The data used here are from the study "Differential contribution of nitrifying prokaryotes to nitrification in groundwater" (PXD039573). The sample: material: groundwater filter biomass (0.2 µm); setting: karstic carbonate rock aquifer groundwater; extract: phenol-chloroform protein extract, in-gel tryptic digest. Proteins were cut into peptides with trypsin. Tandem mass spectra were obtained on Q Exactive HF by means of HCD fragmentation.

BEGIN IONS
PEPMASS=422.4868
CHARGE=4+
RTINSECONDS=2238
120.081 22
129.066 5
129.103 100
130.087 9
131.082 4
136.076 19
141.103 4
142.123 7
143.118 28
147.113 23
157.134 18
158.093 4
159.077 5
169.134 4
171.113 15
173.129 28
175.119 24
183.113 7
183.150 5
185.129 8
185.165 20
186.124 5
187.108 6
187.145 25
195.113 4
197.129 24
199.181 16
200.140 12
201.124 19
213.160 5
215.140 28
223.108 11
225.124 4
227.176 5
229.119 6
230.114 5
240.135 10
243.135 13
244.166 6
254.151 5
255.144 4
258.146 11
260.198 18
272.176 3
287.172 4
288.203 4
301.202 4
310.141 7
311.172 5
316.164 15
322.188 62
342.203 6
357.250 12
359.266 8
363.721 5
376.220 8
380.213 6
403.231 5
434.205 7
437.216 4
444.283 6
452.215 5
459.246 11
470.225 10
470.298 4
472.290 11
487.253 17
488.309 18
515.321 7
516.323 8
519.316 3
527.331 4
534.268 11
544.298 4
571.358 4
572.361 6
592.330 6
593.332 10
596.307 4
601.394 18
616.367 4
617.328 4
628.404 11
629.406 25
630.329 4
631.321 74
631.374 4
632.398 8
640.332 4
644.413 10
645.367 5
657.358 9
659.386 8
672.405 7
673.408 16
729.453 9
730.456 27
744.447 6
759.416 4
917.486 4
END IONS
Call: KETQLGISAKPPDFR
Estimated confidence: very strong
Other contenders: nothing close
Formula: C75H123N21O23
Calculated mass: 1685.9101 Da
Precursor error: +4.7 ppm
Share of listed intensity explained: 27%
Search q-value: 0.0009
Precursor neutral mass: 1685.918 Da
Stretches of unproven order: K1-E2, T3-Q4, S8-A9
Fragment matches: 120.081 imm(F), 158.093 y1-NH3, 175.119 y1, 240.135 b2-H2O, 258.146 b2, 287.172 SAK internal, 310.141 PPD internal, 316.164 y5++, 322.188 y2, 380.213 y6++, 437.216 y3, 459.246 y8++, 470.225 b4-NH3, 487.253 b4, 534.268 y4, 544.298 y10++, 592.330 y11-NH3++, 631.321 y5, 640.332 b6-NH3, 657.358 b6, 759.416 y6, 917.486 y8